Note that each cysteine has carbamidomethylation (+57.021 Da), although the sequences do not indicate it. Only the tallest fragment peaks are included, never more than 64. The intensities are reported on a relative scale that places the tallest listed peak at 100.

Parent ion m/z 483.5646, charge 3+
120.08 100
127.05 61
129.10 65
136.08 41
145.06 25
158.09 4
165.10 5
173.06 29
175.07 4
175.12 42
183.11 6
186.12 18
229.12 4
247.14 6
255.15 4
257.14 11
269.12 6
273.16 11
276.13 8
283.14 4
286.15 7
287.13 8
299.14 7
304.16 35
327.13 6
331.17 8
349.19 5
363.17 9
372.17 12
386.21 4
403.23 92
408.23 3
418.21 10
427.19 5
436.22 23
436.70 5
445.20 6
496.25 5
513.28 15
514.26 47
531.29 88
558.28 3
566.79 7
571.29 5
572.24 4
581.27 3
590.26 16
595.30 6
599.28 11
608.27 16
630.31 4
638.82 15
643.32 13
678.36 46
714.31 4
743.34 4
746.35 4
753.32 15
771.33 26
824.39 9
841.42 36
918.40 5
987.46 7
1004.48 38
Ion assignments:
* 120.08 = immonium F
* 136.08 = immonium Y
* 145.06 = a2
* 158.09 = y1-NH3
* 173.06 = b2
* 175.12 = y1
* 186.12 = internal GK
* 229.12 = internal VE
* 255.15 = internal SGK-H2O
* 257.14 = y4-H2O 2+
* 273.16 = internal SGK
* 276.13 = internal FQ
* 286.15 = y2-H2O
* 287.13 = y2-NH3
* 299.14 = internal YY-CO
* 304.16 = y2
* 327.13 = internal YY
* 331.17 = y5-NH3 2+
* 349.19 = internal GKY
* 386.21 = y3-NH3
* 403.23 = y3
* 427.19 = b5-H2O
* 436.22 = internal SGKY
* 445.20 = b5
* 513.28 = y4-H2O
* 514.26 = y4-NH3
* 531.29 = y4
* 558.28 = y8-NH3 2+
* 566.79 = y8 2+
* 590.26 = b6-H2O
* 595.30 = y9 2+
* 608.27 = b6
* 630.31 = y10-NH3 2+
* 638.82 = y10 2+
* 678.36 = y5
* 743.34 = a7
* 753.32 = b7-H2O
* 771.33 = b7
* 824.39 = y6-NH3
* 841.42 = y6
* 918.40 = b8
* 987.46 = y7-NH3
* 1004.48 = y7
Possible identities:
1) GDSGKYYFQVER	0.99
Precursor mass error: -0.8 ppm | Explained intensity: 79% | Neutral mass: 1447.672 Da | Order taken from the database: G1-D2

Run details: Experimental condition: run type: standard. Ion dissociation was performed by HCD. These are synthetic peptides, not a digest.